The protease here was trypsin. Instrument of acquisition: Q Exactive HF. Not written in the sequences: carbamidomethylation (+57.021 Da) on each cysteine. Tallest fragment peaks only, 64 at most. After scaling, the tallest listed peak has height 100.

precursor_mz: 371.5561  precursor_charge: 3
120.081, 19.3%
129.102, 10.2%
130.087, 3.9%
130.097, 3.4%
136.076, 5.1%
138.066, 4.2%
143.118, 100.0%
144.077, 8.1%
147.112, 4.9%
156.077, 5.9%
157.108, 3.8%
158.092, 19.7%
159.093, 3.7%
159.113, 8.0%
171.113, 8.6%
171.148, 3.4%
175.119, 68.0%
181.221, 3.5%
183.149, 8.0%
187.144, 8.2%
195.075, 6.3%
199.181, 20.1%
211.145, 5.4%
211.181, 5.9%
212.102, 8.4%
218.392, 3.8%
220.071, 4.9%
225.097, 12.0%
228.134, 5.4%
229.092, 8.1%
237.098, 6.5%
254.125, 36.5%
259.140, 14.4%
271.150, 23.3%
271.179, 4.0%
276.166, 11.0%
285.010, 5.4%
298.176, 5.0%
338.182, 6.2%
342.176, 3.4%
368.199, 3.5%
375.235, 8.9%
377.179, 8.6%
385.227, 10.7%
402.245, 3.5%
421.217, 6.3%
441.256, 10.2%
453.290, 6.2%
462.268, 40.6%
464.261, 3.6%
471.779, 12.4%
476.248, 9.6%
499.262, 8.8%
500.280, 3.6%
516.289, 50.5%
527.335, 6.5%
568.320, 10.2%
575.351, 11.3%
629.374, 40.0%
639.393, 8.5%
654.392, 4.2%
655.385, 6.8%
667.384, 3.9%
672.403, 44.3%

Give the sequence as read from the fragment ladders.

The precursor is at m/z 371.5561, its charge is 3+, and its neutral mass is 1111.646 Da.

y ions: C-terminus first, starting mass water plus a proton (19.018):
y1 175.119: +156.101 = R
y2 276.166: +101.047 = T
y3 375.235: +99.069 = V
y4 462.268: +87.033 = S
y5 575.351: +113.083 = L/I
y6 672.403: +97.052 = P
Going from the last y ion to the whole peptide (MH+): 440.25 = an unread stretch

For the b series, read from the N-terminus and start from a proton (1.007):
b2 171.113: +170.106 = a gap that could be A + V, or G + L/I
b4 441.256: +270.143 = a gap that could be N + R

Partial sequence: <gap 170.106><gap 270.143>PLSVTR. I and L are not distinguished.

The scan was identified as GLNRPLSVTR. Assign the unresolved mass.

170.106 = GL (calculated 170.106)
270.143 = NR (calculated 270.144)
Total: 1111.646 Da calculated, 1111.646 Da from the precursor.

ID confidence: near certain, 99%
Annotation: 143.12 [a2] | 175.12 [y1] | 672.40 [y6] | 462.27 [y4] | 271.15 [NR internal] | 158.09 [y1-NH3] | 259.14 [y2-NH3] | 471.78 [y8++] | 575.35 [y5] | 276.17 [y2] | 441.26 [b4] | 375.24 [y3] | 171.11 [b2] | 183.15 [PL-CO internal] | 655.39 [y6-NH3] | 211.15 [PL internal] | 228.13 [LN internal] | 298.18 [PLS internal] | 654.39 [y6-H2O] | 157.11 [y1-H2O]